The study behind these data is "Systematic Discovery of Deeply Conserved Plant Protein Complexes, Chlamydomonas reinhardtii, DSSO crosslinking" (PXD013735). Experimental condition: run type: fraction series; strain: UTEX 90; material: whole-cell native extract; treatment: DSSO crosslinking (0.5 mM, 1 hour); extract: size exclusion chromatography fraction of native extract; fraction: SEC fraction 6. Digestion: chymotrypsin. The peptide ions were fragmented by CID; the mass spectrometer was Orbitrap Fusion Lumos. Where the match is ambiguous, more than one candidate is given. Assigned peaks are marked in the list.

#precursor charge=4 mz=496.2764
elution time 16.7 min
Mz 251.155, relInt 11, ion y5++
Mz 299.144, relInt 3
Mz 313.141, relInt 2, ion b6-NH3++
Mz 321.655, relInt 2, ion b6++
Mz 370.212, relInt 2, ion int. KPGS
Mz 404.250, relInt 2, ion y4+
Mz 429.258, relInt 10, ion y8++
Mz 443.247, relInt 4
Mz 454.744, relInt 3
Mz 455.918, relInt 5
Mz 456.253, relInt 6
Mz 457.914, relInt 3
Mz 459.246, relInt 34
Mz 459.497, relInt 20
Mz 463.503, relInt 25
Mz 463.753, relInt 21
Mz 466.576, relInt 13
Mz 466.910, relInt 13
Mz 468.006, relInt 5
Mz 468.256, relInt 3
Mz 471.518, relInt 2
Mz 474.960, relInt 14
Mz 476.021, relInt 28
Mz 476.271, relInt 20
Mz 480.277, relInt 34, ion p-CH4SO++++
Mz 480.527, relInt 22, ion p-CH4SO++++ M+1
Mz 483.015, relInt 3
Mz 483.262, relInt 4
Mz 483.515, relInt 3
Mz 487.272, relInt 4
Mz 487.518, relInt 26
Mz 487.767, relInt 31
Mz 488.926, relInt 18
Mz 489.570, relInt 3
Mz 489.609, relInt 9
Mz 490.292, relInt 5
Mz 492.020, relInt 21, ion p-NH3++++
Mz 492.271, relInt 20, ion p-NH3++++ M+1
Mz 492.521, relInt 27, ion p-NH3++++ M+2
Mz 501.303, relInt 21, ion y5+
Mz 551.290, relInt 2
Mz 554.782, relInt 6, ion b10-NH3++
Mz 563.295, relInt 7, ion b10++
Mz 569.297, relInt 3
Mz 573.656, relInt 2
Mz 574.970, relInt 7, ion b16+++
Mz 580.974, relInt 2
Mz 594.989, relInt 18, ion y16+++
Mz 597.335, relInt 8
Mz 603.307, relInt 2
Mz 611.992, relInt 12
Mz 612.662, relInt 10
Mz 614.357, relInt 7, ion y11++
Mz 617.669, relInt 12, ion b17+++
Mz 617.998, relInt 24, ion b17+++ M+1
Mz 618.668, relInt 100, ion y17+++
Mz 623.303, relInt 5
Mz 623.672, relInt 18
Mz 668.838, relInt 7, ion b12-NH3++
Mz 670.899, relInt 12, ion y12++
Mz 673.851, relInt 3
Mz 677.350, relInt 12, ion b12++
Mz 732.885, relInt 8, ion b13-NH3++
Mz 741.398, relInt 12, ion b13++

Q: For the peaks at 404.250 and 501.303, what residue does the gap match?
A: The gap equals 97.053 and corresponds to proline (P), which has a residue mass of 97.053.

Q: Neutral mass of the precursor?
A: It is 1981.076 Da, since (m/z − 1.00728) × 4 gives that value.

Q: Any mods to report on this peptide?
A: Yes. Reportable: oxidation on M4.

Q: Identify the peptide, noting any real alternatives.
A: KAGM[Oxidation]THIVRDVEKPGSKL, probability 99%

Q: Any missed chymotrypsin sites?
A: None present.

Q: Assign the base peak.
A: The ion y17+++ gives the peak at m/z 618.668; it corresponds to the last 17 residues (AGMTHIVRDVEKPGSKL), charge 3+.

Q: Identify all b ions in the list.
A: b6, b10, b12, b13, b16 and b17.

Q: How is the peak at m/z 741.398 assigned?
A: That's b13++ at m/z 741.398, in other words the first 13 residues (KAGMTHIVRDVEK), charge 2+.